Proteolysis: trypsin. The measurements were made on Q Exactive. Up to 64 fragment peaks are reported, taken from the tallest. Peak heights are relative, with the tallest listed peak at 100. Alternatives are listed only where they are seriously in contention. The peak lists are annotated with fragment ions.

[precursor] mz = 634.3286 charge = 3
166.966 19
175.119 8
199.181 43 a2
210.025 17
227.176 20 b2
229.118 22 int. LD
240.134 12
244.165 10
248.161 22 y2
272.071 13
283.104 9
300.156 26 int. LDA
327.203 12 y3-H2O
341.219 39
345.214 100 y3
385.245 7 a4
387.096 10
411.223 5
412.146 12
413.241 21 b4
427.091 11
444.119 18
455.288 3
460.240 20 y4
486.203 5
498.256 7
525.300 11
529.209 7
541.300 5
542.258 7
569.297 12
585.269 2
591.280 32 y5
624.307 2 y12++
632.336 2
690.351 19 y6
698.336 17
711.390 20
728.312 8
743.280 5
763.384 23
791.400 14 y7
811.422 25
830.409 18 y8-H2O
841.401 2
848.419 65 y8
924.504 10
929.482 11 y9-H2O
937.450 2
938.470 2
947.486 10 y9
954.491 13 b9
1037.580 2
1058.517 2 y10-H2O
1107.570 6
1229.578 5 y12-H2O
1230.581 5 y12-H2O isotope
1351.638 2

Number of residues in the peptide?
Residues: 18.

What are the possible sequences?
ILDALQGNEVGTVMDPTK
Certainty: secure, 99%

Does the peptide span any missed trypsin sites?
No.